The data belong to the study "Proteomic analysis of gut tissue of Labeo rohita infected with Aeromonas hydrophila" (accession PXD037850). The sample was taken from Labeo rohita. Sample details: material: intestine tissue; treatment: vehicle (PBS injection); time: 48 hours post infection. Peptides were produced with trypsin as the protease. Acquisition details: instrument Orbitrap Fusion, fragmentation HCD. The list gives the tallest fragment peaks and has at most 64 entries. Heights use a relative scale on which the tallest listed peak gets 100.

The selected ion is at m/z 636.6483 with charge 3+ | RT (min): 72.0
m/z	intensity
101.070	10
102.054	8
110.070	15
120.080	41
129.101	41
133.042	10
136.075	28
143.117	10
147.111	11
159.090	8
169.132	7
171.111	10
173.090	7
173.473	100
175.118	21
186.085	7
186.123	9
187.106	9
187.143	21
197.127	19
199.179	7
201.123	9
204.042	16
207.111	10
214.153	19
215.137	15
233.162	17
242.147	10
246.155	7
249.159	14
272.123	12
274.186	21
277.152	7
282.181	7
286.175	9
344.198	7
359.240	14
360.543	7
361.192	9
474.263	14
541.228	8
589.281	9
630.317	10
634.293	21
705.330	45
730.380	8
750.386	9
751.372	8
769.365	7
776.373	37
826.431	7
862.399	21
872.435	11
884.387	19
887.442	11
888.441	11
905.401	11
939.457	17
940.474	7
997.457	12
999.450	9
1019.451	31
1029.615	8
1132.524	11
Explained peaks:
Imm-Q 101.070
Imm-E 102.054
Imm-F 120.080
Imm-C(cam) 133.042
y1 175.118
a2 187.143
b2-18 197.127
b2 215.137
y2 246.155
EAA internal 272.123
b3-18 344.198
y3 359.240
y4 474.263
b6-18 630.317
y5 634.293
y6 705.330
y7 776.373
y8 905.401
y9 1019.451
y10 1132.524
Candidate sequences:
#1 LTFTGQQINEAAC[Carbamidomethyl]DLAR (99%)
Modified residues: carbamidomethylation on C13 | Molecular formula: C80H130N24O28S | Theoretical neutral mass: 1906.9207 Da | Precursor error: +1.2 ppm | Matched intensity: 38% | Bond coverage: 11 of 16 | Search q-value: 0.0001 | Neutral mass: 1906.923 Da | Order not shown by the fragments: L1-T2, F3-Q7